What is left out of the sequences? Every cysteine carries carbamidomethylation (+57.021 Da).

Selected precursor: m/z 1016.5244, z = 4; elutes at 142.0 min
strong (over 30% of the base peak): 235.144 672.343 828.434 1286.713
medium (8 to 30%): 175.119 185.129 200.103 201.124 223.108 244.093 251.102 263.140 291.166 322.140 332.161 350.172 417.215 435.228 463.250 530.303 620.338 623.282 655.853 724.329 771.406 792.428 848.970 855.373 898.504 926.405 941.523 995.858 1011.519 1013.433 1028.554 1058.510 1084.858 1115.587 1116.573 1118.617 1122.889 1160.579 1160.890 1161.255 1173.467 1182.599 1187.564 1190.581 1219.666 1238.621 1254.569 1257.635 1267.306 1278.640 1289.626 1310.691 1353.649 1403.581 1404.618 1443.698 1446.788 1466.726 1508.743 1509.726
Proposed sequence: YVSYALLSGDSSVLED[Methyl]RCLNGLKETYSSLGVPASGNAR
Match probability: 10%
Alternatives: YVSYALLSGD[Methyl]SSVLEDRCLNGLKETYSSLGVPASGNAR - 10%; YVSYALLSGDSSVLEDRCLNGLK[Methyl]ETYSSLGVPASGNAR - 10%; YVSYALLSGDSSVLEDR[Methyl]CLNGLKETYSSLGVPASGNAR - 5%
Positional isomers that this scan does not fully resolve.
Measured neutral mass: 4062.068 Da
Fragment assignments (best match): 175.119 (y1); 185.129 (int. AL); 201.124 (int. LS); 223.108 (int. SY-CO); 235.144 (a2); 251.102 (int. SY); 263.140 (b2); 322.140 (int. SYA); 332.161 (b3-H2O); 350.172 (b3); 417.215 (y4); 435.228 (int. SYAL); 672.343 (y7); 771.406 (y8); 792.428 (b7-H2O); 828.434 (y9); 941.523 (y10); 1011.519 (y11-NH3); 1028.554 (y11); 1115.587 (y12); 1122.889 (y32+++); 1160.579 (y33+++); 1238.621 (y35+++); 1278.640 (y13); 1508.743 (y15); 1509.726 (b27-NH3++)

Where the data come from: The proteins underwent trypsin digestion. Instrument: Q Exactive.